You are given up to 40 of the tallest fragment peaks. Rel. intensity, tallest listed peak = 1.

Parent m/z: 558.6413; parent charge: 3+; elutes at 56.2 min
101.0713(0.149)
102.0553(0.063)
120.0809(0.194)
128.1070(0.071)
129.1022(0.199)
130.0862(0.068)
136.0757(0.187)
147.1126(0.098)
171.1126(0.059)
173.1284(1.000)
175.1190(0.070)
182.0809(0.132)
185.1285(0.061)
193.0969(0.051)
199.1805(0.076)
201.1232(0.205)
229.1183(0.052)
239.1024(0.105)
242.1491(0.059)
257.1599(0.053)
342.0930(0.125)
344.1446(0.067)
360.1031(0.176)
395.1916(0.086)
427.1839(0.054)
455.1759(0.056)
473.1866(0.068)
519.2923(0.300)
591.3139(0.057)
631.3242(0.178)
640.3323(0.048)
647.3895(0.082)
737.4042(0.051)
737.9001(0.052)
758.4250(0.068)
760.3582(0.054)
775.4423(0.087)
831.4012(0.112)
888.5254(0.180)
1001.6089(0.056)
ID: TVEDDLLLQKPFQK [near certain, 99%]
Modifications: none
Mass error: -0.9 ppm
Explained intensity: 71%
Bond coverage: 7 of 13
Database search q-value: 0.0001
From protein: Protein FRA10AC1 (FRA10AC1, Q70Z53)
Protein positions: 27-40
Organism: Homo sapiens
Neutral mass: 1672.902 Da
Residues the ladder does not order: T1-V2, E3-L6, P11-Q13
Peak assignments: 147.11 [y1]; 519.29 [y4]; 647.39 [y5]; 775.44 [y6]; 888.53 [y7]; 1001.61 [y8]; 737.40 [y12²⁺]; 201.12 [b2]; 129.10 [y1-H2O]; 130.09 [y1-NH3]; 257.16 [y2-H2O]; 758.43 [y6-NH3]; 427.18 [b4-H2O]; 173.13 [a2]; 229.12 [internal VE]; 242.15 [internal LQ]; 342.09 [internal EDD-H2O]; 344.14 [internal VED]; 360.10 [internal EDD]; 473.19 [internal EDDL]; 101.07 [Q immonium]; 102.06 [E immonium]; 120.08 [F immonium]; 737.90 [y12²⁺ 13C]

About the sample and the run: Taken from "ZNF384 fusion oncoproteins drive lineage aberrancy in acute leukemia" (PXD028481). Source species: Homo sapiens. Experimental condition: extract: RIME chromatin immunoprecipitation. Digestion was done with trypsin. Measured on Q Exactive (HCD).